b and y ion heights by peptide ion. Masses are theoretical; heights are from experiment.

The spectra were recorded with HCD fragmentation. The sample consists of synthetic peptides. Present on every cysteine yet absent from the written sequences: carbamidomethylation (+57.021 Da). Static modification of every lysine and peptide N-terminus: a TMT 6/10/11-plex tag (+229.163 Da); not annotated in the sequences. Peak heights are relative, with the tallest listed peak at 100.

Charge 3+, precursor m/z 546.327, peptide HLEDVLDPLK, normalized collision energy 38
240.660   2 (b2 2+)
293.710   34 (y3 2+)
305.182   9 (b3 2+)
351.223   3 (y4 2+)
362.695   100 (b4 2+)
367.229   21 (b1)
376.276   55 (y1)
412.229   10 (b5 2+)
480.313   10 (b2)
489.360   33 (y2)
526.285   4 (b7 2+)
586.413   78 (y3)
609.356   10 (b3)
701.440   15 (y4)
724.383   56 (b4)
814.524   3 (y5)
823.451   20 (b5)
936.535   4 (b6)
1051.562   8 (b7)

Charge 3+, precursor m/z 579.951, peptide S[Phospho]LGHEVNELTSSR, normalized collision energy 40
175.119   39 (y1)
262.151   6 (y2)
349.183   15 (y3)
352.670   100 (b4 2+)
397.169   14 (b1)
417.191   56 (b5 2+)
450.231   38 (y4)
453.238   4 (y8 2+)
466.726   5 (b6 2+)
510.253   4 (b2)
523.747   8 (b7 2+)
563.315   37 (y5)
567.274   45 (b3)
588.268   5 (b8 2+)
692.357   23 (y6)
704.333   10 (b4)
806.400   54 (y7)
833.376   3 (b5)
905.469   25 (y8)
1034.511   11 (y9)

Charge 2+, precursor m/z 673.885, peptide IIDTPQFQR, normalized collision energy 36
175.119   34 (y1)
303.178   5 (y2)
343.254   47 (b1)
450.246   4 (y3)
456.338   16 (b2)
571.365   86 (b3)
578.305   1 (y4)
672.413   48 (b4)
675.357   22 (y5)
769.466   2 (b5)
776.405   100 (y6)
891.432   16 (y7)
897.524   22 (b6)
1004.516   31 (y8)
1044.593   6 (b7)
1172.651   9 (b8)

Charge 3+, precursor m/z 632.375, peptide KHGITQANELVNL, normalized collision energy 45
132.102   9 (y1)
246.145   14 (y2)
294.218   3 (b1 2+)
362.747   15 (b2 2+)
391.258   57 (b3 2+)
447.800   50 (b4 2+)
498.324   54 (b5 2+)
562.353   100 (b6 2+)
587.428   19 (b1)
597.872   46 (b7 2+)
654.893   90 (b8 2+)
719.414   25 (b9 2+)
724.487   7 (b2)
781.508   6 (b3)
894.593   6 (b4)
995.640   2 (b5)
1123.699   2 (b6)

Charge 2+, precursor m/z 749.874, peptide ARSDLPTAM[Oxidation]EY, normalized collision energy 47
182.081   22 (y1)
301.207   13 (b1)
386.729   10 (b5 2+)
435.256   19 (b6 2+)
457.308   7 (b2)
485.780   16 (b7 2+)
521.298   4 (b8 2+)
544.340   7 (b3)
659.367   100 (b4)
772.451   16 (b5)
869.504   3 (b6)
970.552   13 (b7)
1041.589   4 (b8)

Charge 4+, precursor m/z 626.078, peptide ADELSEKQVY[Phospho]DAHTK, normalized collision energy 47
301.207   15 (b1)
307.695   10 (y3 2+)
376.276   64 (y1)
416.234   43 (b2)
477.323   100 (y2)
545.277   51 (b3)
614.382   14 (y3)
616.350   28 (b7 2+)
658.361   23 (b4)
680.380   21 (b8 2+)
685.419   11 (y4)
729.914   8 (b9 2+)
745.393   12 (b5)
800.446   5 (y5)
851.429   4 (b10 2+)
874.436   16 (b6)
908.942   7 (b11 2+)